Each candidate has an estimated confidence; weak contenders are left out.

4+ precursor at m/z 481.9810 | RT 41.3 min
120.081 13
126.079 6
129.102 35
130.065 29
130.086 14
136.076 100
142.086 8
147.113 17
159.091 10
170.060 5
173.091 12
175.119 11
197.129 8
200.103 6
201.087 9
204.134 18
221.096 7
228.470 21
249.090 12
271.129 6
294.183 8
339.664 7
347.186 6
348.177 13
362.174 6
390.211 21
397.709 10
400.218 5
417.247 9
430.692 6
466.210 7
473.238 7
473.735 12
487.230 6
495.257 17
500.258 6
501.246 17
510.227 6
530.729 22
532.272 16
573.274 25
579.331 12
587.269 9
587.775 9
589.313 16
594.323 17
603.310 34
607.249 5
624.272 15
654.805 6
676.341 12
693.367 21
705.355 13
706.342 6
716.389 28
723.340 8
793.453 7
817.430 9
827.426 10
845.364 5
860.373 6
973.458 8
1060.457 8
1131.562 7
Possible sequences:
1. AEKDSERDELYAQWGK, probability 0.99
Chemical formula: C83H125N23O30; Mass error: -0.7 ppm; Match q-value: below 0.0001; From protein: BUD13 homolog (BUD13, Q9BRD0); Protein positions: 484-499; Order not fixed by the main ion series: A1-E2, K3-D8, A12-Q13
Peak annotations:
  136.076 imm(Y)
  129.102 y(1)-H2O
  530.729 b(9)²⁺
  390.211 y(3)
  204.134 y(2)
  501.246 y(4)-NH3
  147.113 y(1)
  589.313 y(5)
  130.086 y(1)-NH3
  173.091 a(2)
  159.091 imm(W)
  587.775 b(10)²⁺ 13C
  587.269 b(10)²⁺
  201.087 b(2)
  1060.457 b(9)
  466.210 b(8)²⁺
  500.258 y(4)-H2O

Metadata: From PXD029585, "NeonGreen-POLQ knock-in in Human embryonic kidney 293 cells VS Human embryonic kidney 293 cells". Organism: Homo sapiens. Experimental condition: strain: HEK-293T; material: nuclear extract; extract: mNeonGreen-Trap immunoprecipitation. Digestion protease: trypsin. MS2 spectra: HCD, acquired on Orbitrap Exploris 480.